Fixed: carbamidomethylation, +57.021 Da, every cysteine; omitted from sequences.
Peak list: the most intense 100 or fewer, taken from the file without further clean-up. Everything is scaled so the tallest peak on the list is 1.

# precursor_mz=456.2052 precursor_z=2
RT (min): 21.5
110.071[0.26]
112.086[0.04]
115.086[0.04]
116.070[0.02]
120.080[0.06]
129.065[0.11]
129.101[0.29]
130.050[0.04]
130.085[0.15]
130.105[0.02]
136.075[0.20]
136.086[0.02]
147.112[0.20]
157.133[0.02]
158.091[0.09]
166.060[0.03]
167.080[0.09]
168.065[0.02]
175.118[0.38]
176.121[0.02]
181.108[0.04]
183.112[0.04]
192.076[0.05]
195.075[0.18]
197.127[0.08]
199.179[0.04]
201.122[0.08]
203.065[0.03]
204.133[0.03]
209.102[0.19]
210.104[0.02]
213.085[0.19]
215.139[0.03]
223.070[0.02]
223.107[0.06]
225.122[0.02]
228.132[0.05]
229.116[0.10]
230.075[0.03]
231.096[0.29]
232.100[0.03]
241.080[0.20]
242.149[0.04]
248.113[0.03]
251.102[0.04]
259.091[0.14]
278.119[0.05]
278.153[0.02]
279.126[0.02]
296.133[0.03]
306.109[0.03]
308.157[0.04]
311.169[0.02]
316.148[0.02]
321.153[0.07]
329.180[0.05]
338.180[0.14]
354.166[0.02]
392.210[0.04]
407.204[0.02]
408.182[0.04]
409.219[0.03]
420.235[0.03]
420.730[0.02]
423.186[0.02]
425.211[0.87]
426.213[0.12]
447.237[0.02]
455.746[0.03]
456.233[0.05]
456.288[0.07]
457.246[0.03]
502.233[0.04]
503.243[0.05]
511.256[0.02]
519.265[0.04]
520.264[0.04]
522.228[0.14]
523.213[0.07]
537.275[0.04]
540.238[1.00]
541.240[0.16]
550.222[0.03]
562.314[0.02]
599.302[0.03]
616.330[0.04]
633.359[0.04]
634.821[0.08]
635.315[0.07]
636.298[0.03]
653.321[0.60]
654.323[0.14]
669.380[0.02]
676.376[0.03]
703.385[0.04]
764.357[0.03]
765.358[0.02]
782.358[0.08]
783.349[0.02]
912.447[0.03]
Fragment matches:
y1 +R: 175.118
y2 +Y: 338.180
y3 +S: 425.211
y4 +D: 540.238
y5 +L: 653.321
y6 +E: 782.358
b2 +EE: 259.091
y1-17: 158.091
y2-17: 321.153
y3-18: 407.204
y3-17: 408.182
y4-18: 522.228
y4-17: 523.213
y5-18: 635.315
y5-17: 636.298
y6-18: 764.357
b2-18: 241.080
b3-18: 354.166
a2: 231.096
internal LD-28: 201.122
internal DS: 203.065
internal SY-28: 223.107
internal LD: 229.116
internal SY: 251.102
internal LDS: 316.148
immonium R-17: 112.086
immonium Y: 136.075
y1 13C: 176.121
a2 13C: 232.100
y3 13C: 426.213
y4 13C: 541.240
y5 13C: 654.323
y6-18 13C: 765.358
Plausible peptides:
1. EELDSYR (99%)
Modified residues: none; Theoretical neutral mass: 910.4032 Da; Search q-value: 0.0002

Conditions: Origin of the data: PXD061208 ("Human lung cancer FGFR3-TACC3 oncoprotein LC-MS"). The sample comes from Homo sapiens. Sample details: strain: A549; material: cell lysate immunoprecipitate; extract: anti-FLAG immunoprecipitation. Digest: trypsin. Fragmentation was carried out by HCD, with Orbitrap Exploris 480 as the instrument.